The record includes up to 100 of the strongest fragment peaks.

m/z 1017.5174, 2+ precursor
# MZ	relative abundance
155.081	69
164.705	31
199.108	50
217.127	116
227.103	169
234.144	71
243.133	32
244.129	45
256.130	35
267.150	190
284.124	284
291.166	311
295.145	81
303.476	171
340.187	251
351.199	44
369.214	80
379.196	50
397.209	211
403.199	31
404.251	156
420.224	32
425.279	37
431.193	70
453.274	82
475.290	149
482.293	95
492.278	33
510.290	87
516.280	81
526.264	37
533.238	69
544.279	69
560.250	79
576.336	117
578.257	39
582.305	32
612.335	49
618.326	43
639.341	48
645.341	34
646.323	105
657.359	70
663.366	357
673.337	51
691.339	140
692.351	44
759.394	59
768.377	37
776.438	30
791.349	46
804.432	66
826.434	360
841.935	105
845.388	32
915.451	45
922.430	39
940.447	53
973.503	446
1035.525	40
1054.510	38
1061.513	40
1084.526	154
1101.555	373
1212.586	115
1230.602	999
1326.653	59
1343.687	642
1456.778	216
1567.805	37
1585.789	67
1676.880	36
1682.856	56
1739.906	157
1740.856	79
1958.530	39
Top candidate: FFGPELIEQFYSTAIGSK [very high]
Mods: none
Molecular formula: C97H140N20O28
Backbone bonds with an ion: 15 of 17
Source protein: Ubiquitin carboxyl-terminal hydrolase (Usp5, Q9VZU7)
Residues: 538-555
Species: Drosophila melanogaster
Observed mass: 2033.020 Da
Order not fixed by the main ion series: S17-K18
Fragment ions: GP internal 155.081; PE-CO internal 199.108; PE internal 227.103; y2 234.144; EL internal 243.133; a2 267.150; GPE internal 284.124; y3 291.166; b2 295.145; PEL internal 340.187; GPEL internal 397.209; y4 404.251; FGPE internal 431.193; PELI internal 453.274; y5 475.290; b5-H2O 560.250; y6 576.336; b5 578.257; y7 663.366; b6-H2O 673.337; b6 691.339; a7 776.438; b7 804.432; y8 826.434; y15++ 841.935; b8-H2O 915.451; y9 973.503; b9 1061.513; y10-NH3 1084.526; y10 1101.555; y11-H2O 1212.586; y11 1230.602; y12-NH3 1326.653; y12 1343.687; y13 1456.778; y14-H2O 1567.805; y14 1585.789; y15 1682.856; y16 1739.906

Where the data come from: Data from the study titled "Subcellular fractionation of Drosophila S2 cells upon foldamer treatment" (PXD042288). Taxon: Drosophila melanogaster. Experimental condition: material: cultured cells; medium: Schneider's Drosophila medium; time: 48 h. enzyme=trypsin. Mass spectrometer Q Exactive HF, fragmentation HCD.